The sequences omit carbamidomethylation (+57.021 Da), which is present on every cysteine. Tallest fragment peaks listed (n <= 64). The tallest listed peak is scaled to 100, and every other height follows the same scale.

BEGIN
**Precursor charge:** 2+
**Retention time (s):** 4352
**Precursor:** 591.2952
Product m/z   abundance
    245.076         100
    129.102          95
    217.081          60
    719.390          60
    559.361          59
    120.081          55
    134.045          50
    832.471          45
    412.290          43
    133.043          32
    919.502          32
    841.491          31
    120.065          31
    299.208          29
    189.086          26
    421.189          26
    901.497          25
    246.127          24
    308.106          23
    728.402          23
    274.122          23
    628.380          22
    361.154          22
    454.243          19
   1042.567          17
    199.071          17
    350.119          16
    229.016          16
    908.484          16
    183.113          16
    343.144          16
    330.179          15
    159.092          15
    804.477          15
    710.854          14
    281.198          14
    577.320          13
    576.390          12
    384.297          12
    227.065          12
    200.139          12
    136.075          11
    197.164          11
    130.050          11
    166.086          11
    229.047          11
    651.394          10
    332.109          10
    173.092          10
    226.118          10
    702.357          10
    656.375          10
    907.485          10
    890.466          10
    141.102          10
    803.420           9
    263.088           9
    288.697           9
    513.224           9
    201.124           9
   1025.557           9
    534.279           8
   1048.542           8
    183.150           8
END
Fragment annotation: 134.05 y1 | 263.09 y2 | 350.12 y3 | 200.14 b2 | 299.21 b3 | 412.29 b4 | 559.36 b5 | 719.39 b6 | 832.47 b7 | 919.50 b8 | 1048.54 b9 | 245.08 y2-H2O | 332.11 y3-H2O | 183.11 b2-NH3 | 281.20 b3-H2O | 702.36 b6-NH3 | 901.50 b8-H2O | 384.30 a4 | 804.48 a7 | 189.09 int. SE-CO | 199.07 int. SE-H2O | 201.12 int. LS | 217.08 int. SE | 246.13 int. CL-CO | 274.12 int. CL | 308.11 int. FC | 343.14 int. CLS-H2O | 361.15 int. CLS | 421.19 int. LFC | 120.08 Imm-F | 133.04 Imm-C(cam)
Leading candidate: KAVLFCLSED, 0.99
Elemental formula: C52H84N12O17S
Precursor error: -3.4 ppm
Bonds covered: 8 of 9
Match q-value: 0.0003
Taxon: Homo sapiens

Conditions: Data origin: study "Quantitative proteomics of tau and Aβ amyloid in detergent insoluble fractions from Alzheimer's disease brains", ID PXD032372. The sample analysed here came from Homo sapiens. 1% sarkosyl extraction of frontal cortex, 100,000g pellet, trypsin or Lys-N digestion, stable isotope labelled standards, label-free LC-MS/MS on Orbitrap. Recorded for this sample: material: frontal cortex; clinical group: Alzheimer's disease. Protein digestion was performed with Lys-N. Spectra were acquired by HCD fragmentation; the instrument was Orbitrap Eclipse.